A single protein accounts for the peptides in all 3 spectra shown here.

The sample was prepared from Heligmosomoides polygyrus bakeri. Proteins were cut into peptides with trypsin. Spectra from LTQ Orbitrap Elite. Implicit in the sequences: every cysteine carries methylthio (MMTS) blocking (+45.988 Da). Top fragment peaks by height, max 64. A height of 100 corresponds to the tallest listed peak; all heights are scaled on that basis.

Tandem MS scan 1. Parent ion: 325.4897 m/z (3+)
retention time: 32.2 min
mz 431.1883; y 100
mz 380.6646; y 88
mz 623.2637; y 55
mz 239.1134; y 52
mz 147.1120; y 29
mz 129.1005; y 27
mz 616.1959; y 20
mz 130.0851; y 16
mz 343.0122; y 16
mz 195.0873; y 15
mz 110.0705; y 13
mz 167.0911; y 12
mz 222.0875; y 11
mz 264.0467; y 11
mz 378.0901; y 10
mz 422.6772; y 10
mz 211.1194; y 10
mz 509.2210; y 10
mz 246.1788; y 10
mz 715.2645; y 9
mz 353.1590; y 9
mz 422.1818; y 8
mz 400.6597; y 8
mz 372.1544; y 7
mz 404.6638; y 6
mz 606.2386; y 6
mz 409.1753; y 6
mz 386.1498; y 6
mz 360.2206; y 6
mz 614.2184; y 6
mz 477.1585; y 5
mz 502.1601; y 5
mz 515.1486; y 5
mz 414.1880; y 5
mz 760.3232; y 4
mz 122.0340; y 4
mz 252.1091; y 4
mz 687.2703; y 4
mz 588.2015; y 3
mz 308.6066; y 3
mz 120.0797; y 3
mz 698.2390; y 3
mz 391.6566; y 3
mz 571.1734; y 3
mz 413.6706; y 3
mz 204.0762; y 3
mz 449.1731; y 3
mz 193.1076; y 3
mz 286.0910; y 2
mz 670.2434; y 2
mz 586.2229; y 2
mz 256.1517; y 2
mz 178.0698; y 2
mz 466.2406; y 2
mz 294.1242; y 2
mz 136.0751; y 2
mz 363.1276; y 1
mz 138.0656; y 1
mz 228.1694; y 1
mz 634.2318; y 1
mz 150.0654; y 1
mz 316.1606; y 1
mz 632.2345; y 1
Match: ITHNCNVK
Match confidence: 0.99
Other possibilities: none found
Peak annotations: {"431.1883": "y7++", "380.6646": "y6++", "623.2637": "y5", "239.1134": "internal TH", "147.1120": "y1", "129.1005": "y1-H2O", "130.0851": "y1-NH3", "110.0705": "imm. H", "264.0467": "internal NC", "378.0901": "internal NCN", "422.6772": "y7-NH3++", "211.1194": "internal TH-CO", "509.2210": "y4", "246.1788": "y2", "353.1590": "internal THN", "422.1818": "y7-H2O++", "372.1544": "y6-NH3++", "606.2386": "y5-NH3", "360.2206": "y3", "477.1585": "internal NCNV", "515.1486": "internal HNCN", "760.3232": "y6", "252.1091": "internal HN", "466.2406": "b4", "228.1694": "y2-H2O"}

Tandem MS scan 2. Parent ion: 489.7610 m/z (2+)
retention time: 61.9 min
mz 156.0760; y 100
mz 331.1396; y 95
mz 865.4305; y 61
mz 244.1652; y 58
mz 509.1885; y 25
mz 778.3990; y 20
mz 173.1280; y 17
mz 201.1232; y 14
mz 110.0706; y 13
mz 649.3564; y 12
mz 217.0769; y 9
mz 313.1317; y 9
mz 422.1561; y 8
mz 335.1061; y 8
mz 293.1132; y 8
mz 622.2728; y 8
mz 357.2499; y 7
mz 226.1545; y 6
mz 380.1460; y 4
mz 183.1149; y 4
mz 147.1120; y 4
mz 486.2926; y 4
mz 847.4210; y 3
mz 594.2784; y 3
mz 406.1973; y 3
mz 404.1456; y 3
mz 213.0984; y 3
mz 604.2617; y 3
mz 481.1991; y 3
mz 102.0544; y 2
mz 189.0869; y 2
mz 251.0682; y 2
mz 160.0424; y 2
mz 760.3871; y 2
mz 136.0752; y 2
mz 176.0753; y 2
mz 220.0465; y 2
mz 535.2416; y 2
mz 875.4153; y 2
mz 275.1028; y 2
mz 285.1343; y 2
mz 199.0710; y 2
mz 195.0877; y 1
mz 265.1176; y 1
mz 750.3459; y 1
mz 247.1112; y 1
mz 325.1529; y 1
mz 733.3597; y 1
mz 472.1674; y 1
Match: ISEYEIPK
Match confidence: 0.99
Other possibilities: none found
Peak annotations: {"865.4305": "y7", "244.1652": "y2", "509.1885": "internal SEYE", "778.3990": "y6", "173.1280": "a2", "201.1232": "b2", "649.3564": "y5", "422.1561": "internal EYE", "622.2728": "b5", "357.2499": "y3", "226.1545": "y2-H2O", "380.1460": "internal SEY", "183.1149": "b2-H2O", "147.1120": "y1", "486.2926": "y4", "847.4210": "y7-H2O", "594.2784": "a5", "406.1973": "internal YEI", "404.1456": "internal EYE-H2O", "604.2617": "b5-H2O", "102.0544": "imm. E", "760.3871": "y6-H2O", "136.0752": "imm. Y", "535.2416": "internal EYEI"}

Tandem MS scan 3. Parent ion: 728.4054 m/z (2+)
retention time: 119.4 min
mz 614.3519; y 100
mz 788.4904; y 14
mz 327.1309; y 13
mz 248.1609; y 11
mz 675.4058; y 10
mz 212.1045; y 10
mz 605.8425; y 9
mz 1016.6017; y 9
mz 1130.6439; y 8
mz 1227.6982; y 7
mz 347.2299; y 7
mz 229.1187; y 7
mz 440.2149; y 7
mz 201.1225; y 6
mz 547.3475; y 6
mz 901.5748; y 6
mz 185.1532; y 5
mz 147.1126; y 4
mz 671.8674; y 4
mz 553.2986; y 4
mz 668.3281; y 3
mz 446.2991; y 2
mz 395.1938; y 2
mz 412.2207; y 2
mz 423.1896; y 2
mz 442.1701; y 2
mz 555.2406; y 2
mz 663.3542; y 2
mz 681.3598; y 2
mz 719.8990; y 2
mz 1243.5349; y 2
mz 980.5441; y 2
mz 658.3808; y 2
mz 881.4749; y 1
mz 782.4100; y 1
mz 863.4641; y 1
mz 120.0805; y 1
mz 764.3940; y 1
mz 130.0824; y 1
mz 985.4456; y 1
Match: LDPNDLLQTVVTK
Match confidence: 0.99
Other possibilities: none found
Peak annotations: {"614.3519": "y11++", "788.4904": "y7", "327.1309": "internal DPN", "248.1609": "y2", "675.4058": "y6", "212.1045": "internal PN", "605.8425": "y11-NH3++", "1016.6017": "y9", "1130.6439": "y10", "1227.6982": "y11", "347.2299": "y3", "229.1187": "b2", "440.2149": "b4", "201.1225": "a2", "547.3475": "y5", "901.5748": "y8", "147.1126": "y1", "671.8674": "y12++", "553.2986": "internal PNDLL", "668.3281": "b6", "446.2991": "y4", "412.2207": "a4", "423.1896": "b4-NH3", "555.2406": "b5", "663.3542": "y12-NH3++", "681.3598": "internal PNDLLQ", "719.8990": "prec-NH3++", "658.3808": "y6-NH3"}

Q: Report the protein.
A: Transthyretin-related-1 (ttr-1, G3C8V9).

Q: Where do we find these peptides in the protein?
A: LDPNDLLQTVVTK (48-60), ITHNCNVK (83-90), ISEYEIPK (97-104).

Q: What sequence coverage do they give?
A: 29 of the 129 residues, or 22%.